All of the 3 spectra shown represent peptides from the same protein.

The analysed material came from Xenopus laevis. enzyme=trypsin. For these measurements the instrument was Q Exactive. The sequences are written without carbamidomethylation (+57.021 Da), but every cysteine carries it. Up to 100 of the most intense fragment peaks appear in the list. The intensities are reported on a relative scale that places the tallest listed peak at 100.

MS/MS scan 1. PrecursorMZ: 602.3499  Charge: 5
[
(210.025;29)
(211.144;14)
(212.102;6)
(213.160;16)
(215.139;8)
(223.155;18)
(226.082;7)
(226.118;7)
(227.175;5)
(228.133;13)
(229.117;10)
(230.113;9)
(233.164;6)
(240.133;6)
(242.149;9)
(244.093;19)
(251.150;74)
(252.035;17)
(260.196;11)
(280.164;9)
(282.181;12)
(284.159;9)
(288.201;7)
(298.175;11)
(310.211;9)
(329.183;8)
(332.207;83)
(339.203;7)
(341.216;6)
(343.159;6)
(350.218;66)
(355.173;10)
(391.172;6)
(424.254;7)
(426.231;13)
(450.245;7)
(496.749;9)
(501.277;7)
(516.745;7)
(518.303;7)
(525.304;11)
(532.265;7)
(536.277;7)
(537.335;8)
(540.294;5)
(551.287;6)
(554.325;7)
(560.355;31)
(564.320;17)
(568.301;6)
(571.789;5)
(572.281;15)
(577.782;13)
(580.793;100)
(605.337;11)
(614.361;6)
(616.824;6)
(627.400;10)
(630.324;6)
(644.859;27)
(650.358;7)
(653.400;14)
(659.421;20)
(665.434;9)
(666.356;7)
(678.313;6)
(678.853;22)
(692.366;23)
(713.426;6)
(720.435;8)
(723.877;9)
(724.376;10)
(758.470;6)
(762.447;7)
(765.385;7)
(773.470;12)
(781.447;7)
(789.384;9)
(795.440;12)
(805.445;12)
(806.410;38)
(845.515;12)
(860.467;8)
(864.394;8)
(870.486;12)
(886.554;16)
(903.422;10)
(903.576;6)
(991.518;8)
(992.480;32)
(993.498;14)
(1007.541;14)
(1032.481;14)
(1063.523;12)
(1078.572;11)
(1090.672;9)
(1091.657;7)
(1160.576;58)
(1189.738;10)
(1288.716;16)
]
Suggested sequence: HLVPLVNLKPVTQVIPVPAWNSSTNRK (confident, 99%)
Peak identities:
  211.144 int. PL
  212.102 int. TQ-H2O
  213.160 int. LV
  223.155 a(2)
  228.133 int. NL
  230.113 int. TQ
  251.150 b(2)
  280.164 int. PVT-H2O
  298.175 int. PVT
  310.211 int. LVP
  329.183 int. VTQ
  332.207 b(3)-H2O
  341.216 int. QVI
  350.218 b(3)
  355.173 int. PAW
  424.254 int. PLVN
  426.231 int. PVTQ
  496.749 y(8)²⁺
  501.277 y(4)-NH3
  518.303 y(4)
  525.304 int. PVTQV
  532.265 y(9)²⁺
  537.335 int. PLVNL
  560.355 b(5)
  571.789 y(10)-H2O²⁺
  572.281 y(10)-NH3²⁺
  580.793 y(10)²⁺
  605.337 y(5)
  630.324 y(11)²⁺
  659.421 b(6)
  665.434 int. PLVNLK
  678.853 y(12)²⁺
  692.366 y(6)
  720.435 b(13)²⁺
  773.470 b(7)
  789.384 y(7)-NH3
  806.410 y(7)
  886.554 b(8)
  992.480 y(8)
  1063.523 y(9)
  1160.576 y(10)
Looks chimeric with: HVAEVLDYTKDEQLDSLFQR (4+), giving y(3) 450.245, b(5) 536.277, y(5) 650.358, y(6) 765.385

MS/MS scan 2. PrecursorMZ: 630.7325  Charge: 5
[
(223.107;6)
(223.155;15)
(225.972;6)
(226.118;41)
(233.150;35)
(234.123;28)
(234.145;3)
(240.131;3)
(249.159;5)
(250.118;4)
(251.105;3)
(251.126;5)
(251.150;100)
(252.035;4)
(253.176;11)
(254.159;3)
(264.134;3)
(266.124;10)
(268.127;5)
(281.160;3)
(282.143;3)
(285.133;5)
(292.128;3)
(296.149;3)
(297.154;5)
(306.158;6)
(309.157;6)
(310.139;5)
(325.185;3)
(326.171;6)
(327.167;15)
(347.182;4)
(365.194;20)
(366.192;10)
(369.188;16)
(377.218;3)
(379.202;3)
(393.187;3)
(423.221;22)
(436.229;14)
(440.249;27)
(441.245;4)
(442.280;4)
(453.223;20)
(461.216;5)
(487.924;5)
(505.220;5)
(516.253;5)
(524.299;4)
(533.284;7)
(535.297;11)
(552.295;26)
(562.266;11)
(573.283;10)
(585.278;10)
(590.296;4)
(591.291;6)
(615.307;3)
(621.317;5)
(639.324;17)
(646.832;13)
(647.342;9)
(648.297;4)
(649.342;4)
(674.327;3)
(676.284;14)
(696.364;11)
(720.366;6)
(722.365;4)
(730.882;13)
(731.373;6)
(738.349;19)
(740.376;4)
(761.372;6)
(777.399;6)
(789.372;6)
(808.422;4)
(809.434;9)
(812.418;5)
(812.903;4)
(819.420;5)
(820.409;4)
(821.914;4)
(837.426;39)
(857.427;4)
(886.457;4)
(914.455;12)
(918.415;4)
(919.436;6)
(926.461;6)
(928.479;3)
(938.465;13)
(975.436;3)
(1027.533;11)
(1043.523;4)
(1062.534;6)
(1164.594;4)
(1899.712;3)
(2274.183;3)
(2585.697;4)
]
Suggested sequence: LHNAVNAGHIHQVSYITPTSPAHFVPQTI (confident, 99%)
Peak identities:
  223.155 a(2)
  233.150 y(2)
  251.150 b(2)
  266.124 int. AGH
  306.158 int. PAH
  309.157 int. PQT-H2O
  325.185 int. VPQ
  327.167 int. PQT
  347.182 b(3)-H2O
  365.194 b(3)
  393.187 int. SPAH
  436.229 b(4)
  440.249 y(4)-H2O
  453.223 int. PAHF
  535.297 b(5)
  552.295 int. PAHFV
  591.291 int. PTSPAH
  639.324 y(12)-NH3²⁺
  646.832 b(12)²⁺
  649.342 b(6)
  696.364 b(13)²⁺
  720.366 b(7)
  730.882 b(14)-H2O²⁺
  731.373 b(14)-NH3²⁺
  777.399 b(8)
  812.418 b(15)-H2O²⁺
  812.903 b(15)-NH3²⁺
  886.457 a(9)
  914.455 b(9)
  928.479 b(17)²⁺
  1027.533 b(10)
  1062.534 b(20)-NH3²⁺
  1164.594 b(11)

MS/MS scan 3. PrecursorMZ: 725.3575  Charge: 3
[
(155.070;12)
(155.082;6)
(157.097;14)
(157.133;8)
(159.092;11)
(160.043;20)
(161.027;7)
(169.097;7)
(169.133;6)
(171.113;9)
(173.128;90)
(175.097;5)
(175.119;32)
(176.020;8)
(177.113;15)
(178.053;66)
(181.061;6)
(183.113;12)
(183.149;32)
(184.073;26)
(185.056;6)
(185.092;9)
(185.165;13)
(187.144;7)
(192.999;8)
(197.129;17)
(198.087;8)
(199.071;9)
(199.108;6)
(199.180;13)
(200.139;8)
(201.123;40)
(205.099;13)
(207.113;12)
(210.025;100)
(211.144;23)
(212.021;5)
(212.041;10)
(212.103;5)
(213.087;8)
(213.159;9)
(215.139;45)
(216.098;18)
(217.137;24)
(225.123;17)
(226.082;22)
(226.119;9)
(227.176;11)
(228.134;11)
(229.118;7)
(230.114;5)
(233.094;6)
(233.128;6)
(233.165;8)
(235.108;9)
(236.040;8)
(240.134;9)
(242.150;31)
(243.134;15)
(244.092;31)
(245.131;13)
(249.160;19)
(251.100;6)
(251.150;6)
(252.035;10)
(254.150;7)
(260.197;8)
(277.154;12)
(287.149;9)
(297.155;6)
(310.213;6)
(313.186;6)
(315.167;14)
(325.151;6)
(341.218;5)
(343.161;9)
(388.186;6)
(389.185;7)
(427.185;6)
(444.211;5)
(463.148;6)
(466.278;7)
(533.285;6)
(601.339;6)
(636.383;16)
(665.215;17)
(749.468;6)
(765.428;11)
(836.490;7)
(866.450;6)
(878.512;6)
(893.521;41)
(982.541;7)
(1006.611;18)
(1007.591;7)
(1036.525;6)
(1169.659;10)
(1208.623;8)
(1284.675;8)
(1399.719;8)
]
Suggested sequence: SLNEVTMDDYLGSLGLYRK (probable, 90%)
Peak identities:
  173.128 a(2)
  183.113 b(2)-H2O
  201.123 b(2)
  297.155 b(3)-H2O
  315.167 b(3)
  325.151 int. NEV-H2O
  343.161 int. NEV
  427.185 b(4)-NH3
  444.211 b(4)
  463.148 int. TMDD
  466.278 y(3)
  636.383 y(5)
  749.468 y(6)
  836.490 y(7)
  893.521 y(8)
  1006.611 y(9)
  1169.659 y(10)
  1399.719 y(12)

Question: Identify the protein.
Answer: UDP-N-acetylglucosamine transferase subunit ALG13 (alg13.L, A0A1L8F7F0).

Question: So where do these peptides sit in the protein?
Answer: SLNEVTMDDYLGSLGLYRK (13-31), HLVPLVNLKPVTQVIPVPAWNSSTNRK (338-364), LHNAVNAGHIHQVSYITPTSPAHFVPQTI (827-855).

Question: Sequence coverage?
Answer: 75 of 855 residues covered (9%).